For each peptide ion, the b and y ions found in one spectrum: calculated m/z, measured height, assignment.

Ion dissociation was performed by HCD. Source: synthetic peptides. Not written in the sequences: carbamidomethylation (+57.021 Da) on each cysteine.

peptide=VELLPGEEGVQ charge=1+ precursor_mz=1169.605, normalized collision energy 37
147.076|67 y1
229.118|1000 b2
246.145|21 y2
303.166|8 y3
342.202|330 b3
432.209|12 y4
455.286|10 b4
715.326|170 y7
828.410|5 y8

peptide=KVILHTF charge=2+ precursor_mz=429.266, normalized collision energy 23
166.086|245 y1
228.171|202 b2
267.134|875 y2
296.202|483 b5++
341.255|116 b3
346.726|673 b6++
404.193|736 y3
454.339|173 b4
517.277|295 y4
591.398|592 b5
630.361|1000 y5
692.445|49 b6
729.429|706 y6

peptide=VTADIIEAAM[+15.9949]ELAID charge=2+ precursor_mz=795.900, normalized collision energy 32
134.045|198 y1
201.123|586 b2
247.129|1000 y2
318.166|70 y3
387.187|521 b4
500.271|627 b5
613.356|379 b6
742.398|213 b7
813.435|306 b8
884.472|439 b9
1031.508|248 b10
1160.550|591 b11

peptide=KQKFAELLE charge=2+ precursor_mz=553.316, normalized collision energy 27
148.060|338 y1
257.161|55 b2
261.145|624 y2
366.706|42 b6++
374.229|60 y3
385.256|67 b3
423.248|604 b7++
479.790|969 b8++
503.271|34 y4
532.324|70 b4
574.308|49 y5
603.361|124 b5
721.377|24 y6
732.404|272 b6
845.488|1000 b7
849.472|144 y7
958.572|301 b8
977.530|138 y8

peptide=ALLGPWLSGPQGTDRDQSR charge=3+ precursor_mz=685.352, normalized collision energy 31
175.119|94 y1
185.128|324 b2
262.151|9 y2
298.213|57 b3
331.172|20 y5++
355.234|40 b4
390.210|116 y3
467.720|20 y8++
505.237|20 y4
580.276|109 y10++
608.787|322 y11++
638.366|15 b6
652.303|979 y12++
661.338|57 y5
708.845|707 y13++
801.885|343 y14++
850.411|623 y15++
878.922|1000 y16++
935.464|385 y17++

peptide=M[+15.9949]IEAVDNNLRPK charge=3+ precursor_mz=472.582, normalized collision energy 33
147.113|226 y1
244.166|789 y2
257.179|49 y4++
261.127|440 b2
314.200|109 y5++
371.222|391 y6++
390.169|398 b3
400.267|937 y3
428.735|529 y7++
461.206|334 b4
478.270|483 y8++
513.351|935 y4
513.788|531 y9++
560.275|106 b5
578.309|548 y10++
627.394|657 y5
634.852|91 y11++
675.302|46 b6
741.437|538 y6
789.345|19 b7
856.464|1000 y7
955.532|261 y8
1026.569|125 y9
1155.612|20 y10

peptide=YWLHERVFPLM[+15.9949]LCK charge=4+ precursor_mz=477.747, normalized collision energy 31
147.113|152 y1
210.617|16 y3++
284.135|29 y4++
307.143|265 y2
350.150|146 b2
377.863|109 b8+++
410.214|21 b9+++
420.228|312 y3
443.222|149 b6++
463.234|19 b3
482.585|57 y11+++
492.756|278 b7++
496.920|17 b11+++
512.272|19 y8++
520.279|49 y12+++
566.290|1000 b8++
567.263|465 y4
582.306|28 y13+++
614.817|224 b9++
654.844|46 y10++
671.359|182 b10++
680.347|36 y5
723.373|57 y11++
777.400|31 y6
984.505|34 b7
1131.573|54 b8

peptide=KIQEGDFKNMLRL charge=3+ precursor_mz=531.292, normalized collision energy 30
132.102|661 y1
242.186|71 b2
288.203|50 y2
387.736|197 y6++
401.287|131 y3
461.271|940 y7++
499.287|130 b4
532.328|229 y4
547.295|135 y9++
611.816|104 y10++
646.370|1000 y5
671.336|533 b6
675.845|414 y11++
732.387|494 y12++
774.465|115 y6
818.404|299 b7
946.499|92 b8
1093.582|43 y9

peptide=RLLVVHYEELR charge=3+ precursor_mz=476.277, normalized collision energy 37
175.119|355 y1
270.192|65 b2
288.203|532 y2
359.740|161 b6++
383.277|302 b3
417.246|177 y3
423.709|180 y6++
441.271|20 b7++
473.243|13 y7++
482.345|695 b4
505.793|59 b8++
522.777|8 y8++
546.288|450 y4
570.314|28 b9++
579.319|8 y9++
581.413|983 b5
709.352|1000 y5
718.472|118 b6
846.410|232 y6
945.479|46 y7
1044.547|15 y8

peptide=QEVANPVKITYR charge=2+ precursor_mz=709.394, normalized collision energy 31
175.119|124 y1
258.108|357 b2
338.182|55 y2
357.177|243 b3
428.214|75 b4
438.769|180 y7++
439.230|179 y3
495.790|106 y8++
531.309|89 y9++
542.257|53 b5
552.314|195 y4
580.843|193 y10++
639.310|9 b6
645.364|76 y11++
680.409|201 y5
738.378|12 b7
779.477|78 y6
866.473|5 b8
876.530|1000 y7
979.557|18 b9
990.573|357 y8
1061.610|421 y9
1080.605|6 b10
1160.679|218 y10
1289.721|24 y11

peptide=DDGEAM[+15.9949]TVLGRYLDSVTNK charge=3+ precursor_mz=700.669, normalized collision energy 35
147.113|558 y1
231.061|1000 b2
261.156|538 y2
288.083|646 b3
362.203|568 y3
417.125|197 b4
461.272|65 y4
488.162|69 b5
548.304|386 y5
576.804|381 y10++
633.346|492 y11++
635.198|28 b6
663.331|163 y6
682.880|236 y12++
733.404|476 y13++
776.415|47 y7
806.922|220 y14++
842.440|397 y15++
906.962|38 y16++
935.472|179 y17++
939.478|37 y8
1152.601|54 y10
1265.685|38 y11

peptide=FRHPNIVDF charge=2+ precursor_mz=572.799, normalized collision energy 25
166.086|693 y1
281.113|245 y2
304.177|73 b2
326.669|260 b5++
380.182|61 y3
383.211|760 b6++
432.746|540 b7++
441.236|208 b3
490.259|1000 b8++
499.264|53 y8++
652.331|122 b5
704.361|108 y6
765.415|323 b6
841.420|22 y7
864.484|284 b7
979.511|440 b8

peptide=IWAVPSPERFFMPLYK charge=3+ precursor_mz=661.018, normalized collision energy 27
147.113|27 y1
300.171|248 b2
310.176|41 y2
371.208|267 b3
470.276|34 b4
520.313|60 y4
551.299|9 y8++
651.353|9 y5
707.863|15 y11++
756.389|1000 y12++
805.924|196 y13++
841.442|951 y14++
934.482|165 y15++
1511.771|15 y12